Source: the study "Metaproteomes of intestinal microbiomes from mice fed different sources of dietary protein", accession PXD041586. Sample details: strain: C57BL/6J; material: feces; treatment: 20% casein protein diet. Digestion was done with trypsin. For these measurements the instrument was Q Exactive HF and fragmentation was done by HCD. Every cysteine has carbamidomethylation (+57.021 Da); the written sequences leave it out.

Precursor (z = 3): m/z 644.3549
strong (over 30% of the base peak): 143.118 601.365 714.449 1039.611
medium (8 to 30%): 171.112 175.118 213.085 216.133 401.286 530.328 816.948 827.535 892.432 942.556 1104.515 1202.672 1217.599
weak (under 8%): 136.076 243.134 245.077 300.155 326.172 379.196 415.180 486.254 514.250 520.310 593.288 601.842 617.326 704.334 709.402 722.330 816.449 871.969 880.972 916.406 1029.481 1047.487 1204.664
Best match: GLEDVSKYPDLIAELLR (confidence 99%)
Mods: none; Molecular formula: C87H143N21O28; Calculated mass: 1930.0411 Da; Precursor error: +0.9 ppm; Explained intensity: 93%; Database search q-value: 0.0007; Protein match: Dipeptidase 1 (Dpep1, P31428); Neutral mass: 1930.043 Da; Termini: one end was not made by the enzyme; Residues the ladder does not order: G1-L2, S6-K7
Ion assignments:
136.08 Imm-Y
143.12 a2
171.11 b2
175.12 y1
213.09 internal-PD
216.13 internal-SK
243.13 internal-LE
245.08 internal-ED
300.16 b3
326.17 internal-PDL
379.20 internal-SKY
401.29 y3
415.18 b4
486.25 a5
514.25 b5
520.31 y9++
530.33 y4
601.37 y5
601.84 y10++
709.40 y12++
714.45 y6
816.45 y14++
816.95 y14++ M+1
827.54 y7
871.97 y15-H2O++
880.97 y15++
892.43 b8
942.56 y8
1039.61 y9
1104.52 b10
1202.67 y10
1217.60 b11